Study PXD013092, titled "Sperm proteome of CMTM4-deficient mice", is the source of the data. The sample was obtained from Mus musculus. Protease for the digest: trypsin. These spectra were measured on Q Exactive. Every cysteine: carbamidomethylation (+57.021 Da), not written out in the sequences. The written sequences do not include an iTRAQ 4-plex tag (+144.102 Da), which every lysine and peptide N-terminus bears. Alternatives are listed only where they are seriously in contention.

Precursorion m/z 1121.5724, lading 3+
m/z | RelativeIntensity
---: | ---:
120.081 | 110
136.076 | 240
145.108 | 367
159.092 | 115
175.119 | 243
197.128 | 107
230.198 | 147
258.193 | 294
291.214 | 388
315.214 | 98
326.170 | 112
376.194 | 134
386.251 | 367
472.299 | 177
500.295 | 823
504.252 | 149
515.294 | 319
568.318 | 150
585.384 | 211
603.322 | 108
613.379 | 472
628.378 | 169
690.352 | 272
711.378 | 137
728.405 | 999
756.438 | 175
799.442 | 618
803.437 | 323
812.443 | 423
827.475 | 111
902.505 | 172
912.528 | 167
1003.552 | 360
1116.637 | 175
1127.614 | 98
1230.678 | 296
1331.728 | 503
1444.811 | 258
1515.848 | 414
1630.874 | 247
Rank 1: VAAELQAGTCYINNYNVSPVELPFGGYK (0.90)
Molecular formula: C147[13C]6H232N36[15N]2O45S; Theoretical neutral mass: 3361.6896 Da; Error: +1.7 ppm; Intensity explained: 27%; Bonds covered: 9 of 27; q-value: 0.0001; Protein: 4-trimethylaminobutyraldehyde dehydrogenase (Aldh9a1, Q9JLJ2); Location: 434-461
Interpreted peaks: 291.214 is y1, 568.318 is y4, 812.443 is y6, 315.214 is b2, 386.251 is b3, 515.294 is b4, 628.378 is b5, 756.438 is b6, 827.475 is b7, 326.170 is int(PVE), 120.081 is Imm-F, 136.076 is Imm-Y, 145.108 is intact tag